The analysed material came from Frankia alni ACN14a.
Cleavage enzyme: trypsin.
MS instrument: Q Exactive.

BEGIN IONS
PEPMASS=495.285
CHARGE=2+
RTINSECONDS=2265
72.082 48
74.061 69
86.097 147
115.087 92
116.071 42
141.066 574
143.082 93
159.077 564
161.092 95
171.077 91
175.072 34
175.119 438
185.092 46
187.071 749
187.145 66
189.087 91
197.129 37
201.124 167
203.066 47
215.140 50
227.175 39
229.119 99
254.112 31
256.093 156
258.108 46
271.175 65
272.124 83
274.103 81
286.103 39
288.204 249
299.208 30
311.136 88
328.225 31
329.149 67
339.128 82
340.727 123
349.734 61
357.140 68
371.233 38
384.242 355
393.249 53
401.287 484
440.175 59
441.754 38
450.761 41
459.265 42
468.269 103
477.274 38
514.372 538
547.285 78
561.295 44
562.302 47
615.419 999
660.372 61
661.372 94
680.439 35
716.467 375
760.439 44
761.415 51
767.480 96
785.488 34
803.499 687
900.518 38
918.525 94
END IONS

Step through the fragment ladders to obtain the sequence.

A neutral mass of 988.555 Da follows from the precursor at m/z 495.285 with charge 2+.

From the C-terminus, the y series, with water plus one proton (19.018) as its origin:
y1 175.119: +156.101 = R
y2 288.204: +113.085 = L/I
y3 401.287: +113.083 = L/I
y4 514.372: +113.085 = L/I
y5 615.419: +101.047 = T
y6 716.467: +101.048 = T
y7 803.499: +87.032 = S
y8 918.525: +115.026 = D
MH+ minus the last y ion: 71.04 = A

The b series is read from the N-terminus and starts from a proton (1.007):
b(n) 187.071: +186.064 = perhaps W, or A + D, or E + G (order unknown)
b(n) 274.103: +87.032 = S

For the matched peptide, ADSTTLLIR, the calculated mass is 988.555 Da. The masses do not tell L from I, so that choice is not read from the ladders.

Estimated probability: 0.99
Fragment matches:
y5 615.419
b2 187.071
y7 803.499
a2 159.077
y4 514.372
y3 401.287
y1 175.119
y6 716.467
y2 288.204
b3-H2O 256.093
imm. L/I 86.097
internal-ST-CO 161.092
y8 918.525
internal-ST-H2O 171.077
internal-ST 189.087
b3 274.103
imm. T 74.061
b4-H2O 357.140
internal-TL-CO 187.145
y2-NH3 271.175
y6-H2O^2+ 349.734
y7-H2O^2+ 393.249
internal-TL 215.140
internal-DS 203.066
y8-H2O^2+ 450.761
internal-LL 227.175
y8-H2O 900.518
internal-TL-H2O 197.129
y7-H2O 785.488
internal-DS-CO 175.072
internal-TLL 328.225
y5-H2O^2+ 299.208